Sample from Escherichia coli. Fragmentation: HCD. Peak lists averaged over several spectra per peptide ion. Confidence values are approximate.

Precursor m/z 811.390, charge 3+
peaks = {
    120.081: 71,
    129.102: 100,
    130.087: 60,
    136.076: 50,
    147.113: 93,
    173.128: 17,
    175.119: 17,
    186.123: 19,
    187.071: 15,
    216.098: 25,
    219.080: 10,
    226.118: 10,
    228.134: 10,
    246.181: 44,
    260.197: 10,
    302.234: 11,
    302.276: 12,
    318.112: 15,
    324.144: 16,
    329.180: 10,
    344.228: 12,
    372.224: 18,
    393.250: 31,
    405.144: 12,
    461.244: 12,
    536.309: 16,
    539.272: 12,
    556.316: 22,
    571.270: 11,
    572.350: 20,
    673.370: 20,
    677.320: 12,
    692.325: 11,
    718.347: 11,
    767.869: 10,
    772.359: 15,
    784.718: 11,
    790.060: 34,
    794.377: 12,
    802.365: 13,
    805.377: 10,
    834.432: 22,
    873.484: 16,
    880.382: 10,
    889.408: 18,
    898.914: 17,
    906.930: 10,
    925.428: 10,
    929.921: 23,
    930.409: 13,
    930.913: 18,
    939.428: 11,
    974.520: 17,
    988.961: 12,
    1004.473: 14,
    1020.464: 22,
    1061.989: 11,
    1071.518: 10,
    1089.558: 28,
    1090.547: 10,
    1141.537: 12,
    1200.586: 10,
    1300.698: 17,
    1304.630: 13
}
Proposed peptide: KGSVTVFDSQGNAHDM[Oxidation]SVYFVK (prob. 0.99)
Mods: oxidation on M16
Formula: C107H162N28O35S
Theoretical neutral mass: 2431.1478 Da
Matched intensity: 67%
Protein: Flagellar hook protein FlgE (flgE, P75937)
Taxon: Escherichia coli
Peak annotations: 147.113 (y1); 246.181 (y2); 393.250 (y3); 556.316 (y4); 1004.473 (y8); 1141.537 (y9); 571.270 (y9++); 692.325 (y12++); 930.913 (y16++); 186.123 (b2); 372.224 (b4); 572.350 (b6); 834.432 (b8); 461.244 (b9++); 772.359 (b15++); 889.408 (b17++); 1020.464 (b19++); 129.102 (y1-H2O); 130.087 (y1-NH3); 539.272 (y9-CH4SO++); 898.914 (y16-CH4SO++); 1071.518 (y19-H2O++); 228.134 (b5-H2O++); 880.382 (b17-H2O++); 929.921 (b18-H2O++); 930.409 (b18-NH3++); 344.228 (a4); 790.060 (precursor-CH4SO+++); 805.377 (precursor-H2O+++); 216.098 (SQ internal); 120.081 (immonium F); 136.076 (immonium Y)